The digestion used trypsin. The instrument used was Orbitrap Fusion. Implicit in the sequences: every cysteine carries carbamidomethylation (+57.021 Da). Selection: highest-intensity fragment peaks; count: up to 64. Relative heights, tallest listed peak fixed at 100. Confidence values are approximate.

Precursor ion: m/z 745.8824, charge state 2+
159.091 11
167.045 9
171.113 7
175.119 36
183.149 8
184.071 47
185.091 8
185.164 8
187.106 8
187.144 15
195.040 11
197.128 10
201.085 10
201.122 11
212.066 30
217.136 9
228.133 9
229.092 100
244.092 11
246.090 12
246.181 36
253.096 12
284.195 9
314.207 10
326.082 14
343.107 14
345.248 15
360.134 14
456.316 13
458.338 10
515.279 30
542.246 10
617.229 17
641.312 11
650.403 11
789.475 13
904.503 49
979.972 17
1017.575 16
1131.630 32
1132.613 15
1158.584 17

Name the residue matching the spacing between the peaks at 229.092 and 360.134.
Subtraction gives 131.042, which matches the residue mass of methionine (M) (131.040).

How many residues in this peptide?
Residues: 13.

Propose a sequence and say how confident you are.
NNMNLDETTLVVK (99%)

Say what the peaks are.
212.066: b2-NH3; 228.133: int. NL; 229.092: b2; 246.090: int. NM; 246.181: y2; 314.207: int. TLV; 343.107: b3-NH3; 345.248: y3; 360.134: b3; 458.338: y4; 789.475: y7; 904.503: y8; 1017.575: y9; 1131.630: y10

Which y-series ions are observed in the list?
y2, y3, y4, y7, y8, y9 and y10.